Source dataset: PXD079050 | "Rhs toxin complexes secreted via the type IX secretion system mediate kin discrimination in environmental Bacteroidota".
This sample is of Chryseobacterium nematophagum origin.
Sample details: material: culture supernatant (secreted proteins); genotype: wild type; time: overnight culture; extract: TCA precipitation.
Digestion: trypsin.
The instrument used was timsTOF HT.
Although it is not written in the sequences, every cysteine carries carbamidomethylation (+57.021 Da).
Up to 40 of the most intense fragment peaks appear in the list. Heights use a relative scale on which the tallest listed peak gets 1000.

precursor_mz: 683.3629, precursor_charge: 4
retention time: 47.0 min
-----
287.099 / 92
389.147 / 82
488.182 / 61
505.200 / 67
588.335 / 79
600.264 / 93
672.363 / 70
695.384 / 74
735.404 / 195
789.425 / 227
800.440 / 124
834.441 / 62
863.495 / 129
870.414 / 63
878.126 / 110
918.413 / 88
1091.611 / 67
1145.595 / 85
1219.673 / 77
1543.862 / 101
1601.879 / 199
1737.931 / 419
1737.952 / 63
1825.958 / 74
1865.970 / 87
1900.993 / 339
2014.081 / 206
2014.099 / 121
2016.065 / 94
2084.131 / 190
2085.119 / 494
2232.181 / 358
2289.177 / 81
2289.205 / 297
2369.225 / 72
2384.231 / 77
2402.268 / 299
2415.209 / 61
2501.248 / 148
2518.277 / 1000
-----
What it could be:
#1 VIDNGFAIYHGPINQN(+0.98)LKFENVVK	85%
#2 VIDNGFAIYHGPINQ(+0.98)NLKFENVVK	5%
Mods: deamidation on N16
Formula: C126H192N32O36
Precursor mass error: +1.8 ppm
Explained intensity: 60%
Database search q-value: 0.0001
Protein match: 1-phosphatidylinositol phosphodiesterase (D1632_04085, A0A3M7LGE2)
Protein positions: 110-133
Stretches of unproven order: V1-I2, D3-N4, H10-G11, P12-N14, N16-L17, E20-K24
What each peak is, assuming the first: 588.335 -> y5 | 735.404 -> y6 +F | 863.495 -> y7 +K | 1091.611 -> y9 +N(+0.98)L | 1219.673 -> y10 +Q | 1543.862 -> y13 +PIN | 1737.931 -> y15 +HG | 1900.993 -> y16 +Y | 2014.081 -> y17 +I | 2085.119 -> y18 +A | 2232.181 -> y19 +F | 2289.205 -> y20 +G | 2518.277 -> y22 +DN | 2501.248 -> y22-NH3 | 287.099 -> int DNG